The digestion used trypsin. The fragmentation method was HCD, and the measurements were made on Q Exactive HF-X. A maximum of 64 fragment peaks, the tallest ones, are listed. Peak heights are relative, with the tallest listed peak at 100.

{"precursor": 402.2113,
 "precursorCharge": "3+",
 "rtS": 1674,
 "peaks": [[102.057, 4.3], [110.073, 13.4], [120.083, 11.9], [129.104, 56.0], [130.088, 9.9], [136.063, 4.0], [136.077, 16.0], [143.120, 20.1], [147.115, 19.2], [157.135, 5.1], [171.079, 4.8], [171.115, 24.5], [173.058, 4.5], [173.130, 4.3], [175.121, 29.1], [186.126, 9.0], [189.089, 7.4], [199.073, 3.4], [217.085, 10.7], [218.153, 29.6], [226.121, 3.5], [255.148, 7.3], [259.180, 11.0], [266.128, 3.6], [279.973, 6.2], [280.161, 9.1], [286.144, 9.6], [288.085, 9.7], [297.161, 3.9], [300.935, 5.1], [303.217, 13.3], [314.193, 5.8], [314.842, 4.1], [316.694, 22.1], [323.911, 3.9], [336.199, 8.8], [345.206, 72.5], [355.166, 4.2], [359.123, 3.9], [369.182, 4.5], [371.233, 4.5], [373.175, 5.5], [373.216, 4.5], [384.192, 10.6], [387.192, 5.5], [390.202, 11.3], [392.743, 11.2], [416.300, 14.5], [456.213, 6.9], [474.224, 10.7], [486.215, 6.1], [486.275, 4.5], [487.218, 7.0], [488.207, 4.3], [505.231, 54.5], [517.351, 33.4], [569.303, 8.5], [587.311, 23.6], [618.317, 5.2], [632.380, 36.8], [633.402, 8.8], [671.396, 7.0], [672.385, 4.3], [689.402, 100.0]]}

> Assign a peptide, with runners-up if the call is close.
#1 TDKELIDGDAK [very high]

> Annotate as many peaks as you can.
y(1) (147.12), y(2) (218.15), y(4) (390.20), y(5) (505.23), y(6) (618.32), b(2) (217.09), b(4) (474.22), b(5) (587.31), y(1)-H2O (129.10), y(1)-NH3 (130.09), y(4)-NH3 (373.18), y(5)-H2O (487.22), y(5)-NH3 (488.21), b(2)-H2O (199.07), b(4)-H2O (456.21), b(5)-H2O (569.30), a(2) (189.09), internal-IDG (286.14), internal-DGD (288.09), internal-DGDA (359.12), internal-KEL (371.23), Imm-E (102.06)